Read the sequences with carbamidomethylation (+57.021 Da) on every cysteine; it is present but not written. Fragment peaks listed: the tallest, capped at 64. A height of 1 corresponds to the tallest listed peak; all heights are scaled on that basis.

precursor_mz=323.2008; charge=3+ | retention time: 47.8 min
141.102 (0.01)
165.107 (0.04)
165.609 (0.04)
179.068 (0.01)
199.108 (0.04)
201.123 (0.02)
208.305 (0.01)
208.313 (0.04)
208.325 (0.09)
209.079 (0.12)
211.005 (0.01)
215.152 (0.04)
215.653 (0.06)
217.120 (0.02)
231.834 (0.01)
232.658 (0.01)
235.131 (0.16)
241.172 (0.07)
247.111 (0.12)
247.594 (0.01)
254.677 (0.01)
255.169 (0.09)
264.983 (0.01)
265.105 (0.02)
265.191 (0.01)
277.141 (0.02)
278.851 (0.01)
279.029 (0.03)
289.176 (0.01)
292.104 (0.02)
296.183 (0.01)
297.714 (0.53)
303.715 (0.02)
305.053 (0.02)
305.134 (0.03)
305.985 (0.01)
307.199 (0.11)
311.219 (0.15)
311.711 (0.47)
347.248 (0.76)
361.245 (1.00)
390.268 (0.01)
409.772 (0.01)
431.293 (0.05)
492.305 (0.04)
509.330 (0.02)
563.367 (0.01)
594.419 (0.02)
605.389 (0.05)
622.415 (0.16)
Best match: RRPVIVPM (probable, 95%)
Modified residues: none
Monoisotopic mass: 966.5797 Da
Bonds covered: 4 of 7
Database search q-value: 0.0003
Protein match: Serine protease inhibitor A3N (Serpina3n, Q91WP6)
Species: Mus musculus
Measured neutral mass: 966.581 Da
Termini: one end was not made by the enzyme
Ion assignments: y2 = 247.11, b4 = 509.33, b4(2+) = 255.17, b5 = 622.42, b5(2+) = 311.71, b6(2+) = 361.25, b7(2+) = 409.77, b2-17 = 296.18, b4-17 = 492.31, b5-17 = 605.39, a5 = 594.42

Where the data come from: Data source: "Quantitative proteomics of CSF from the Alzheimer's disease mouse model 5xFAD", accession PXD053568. Organism of origin: Mus musculus. Experimental condition: material: cerebrospinal fluid. The digesting enzyme was trypsin. Measured on Q Exactive HF (HCD).